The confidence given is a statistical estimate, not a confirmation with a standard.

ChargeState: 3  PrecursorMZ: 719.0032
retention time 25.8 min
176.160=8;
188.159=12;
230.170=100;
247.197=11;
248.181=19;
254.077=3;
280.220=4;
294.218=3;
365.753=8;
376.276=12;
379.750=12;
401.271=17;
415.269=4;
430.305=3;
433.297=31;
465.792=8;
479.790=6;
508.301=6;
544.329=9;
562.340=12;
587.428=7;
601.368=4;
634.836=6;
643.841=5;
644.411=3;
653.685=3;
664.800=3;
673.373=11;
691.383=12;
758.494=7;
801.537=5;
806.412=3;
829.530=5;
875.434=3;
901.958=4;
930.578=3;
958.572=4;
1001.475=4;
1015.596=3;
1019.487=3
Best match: (+229.16)-K(+229.16)GNAEGS(+79.97)S(+79.97)DEEGK(+229.16)
Reliability: almost certain
PTMs: a TMT 6/10/11-plex tag on the N-terminus, a TMT 6/10/11-plex tag on K1, phosphorylation on S7, phosphorylation on S8 and a TMT 6/10/11-plex tag on K13
Monoisotopic mass: 2153.9852 Da
Precursor mass error: +1.2 ppm
Intensity explained: 67%
Backbone bonds with an ion: 10 of 12
Protein: Hepatoma-derived growth factor (HDGF, P51858)
Taxon: Homo sapiens
Order not shown by the fragments: G2-N3
Fragment annotation: [(230.170, "intact tag"), (433.297, "y2"), (376.276, "y1"), (691.383, "y4"), (562.340, "y3"), (379.750, "b3(2+)"), (673.373, "y4-H2O"), (544.329, "y3-H2O"), (587.428, "b1"), (758.494, "b3"), (479.790, "b5(2+)"), (508.301, "b6(2+)"), (829.530, "b4"), (801.537, "a4"), (415.269, "b4(2+)"), (958.572, "b5"), (930.578, "a5"), (294.218, "b1(2+)"), (875.434, "y6-H3PO4"), (1015.596, "b6"), (806.412, "y5")]

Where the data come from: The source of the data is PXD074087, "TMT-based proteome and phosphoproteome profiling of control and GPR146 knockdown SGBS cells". The sample was taken from Homo sapiens. Proteolysis: trypsin. Instrument: Orbitrap Fusion Lumos (fragmentation by HCD).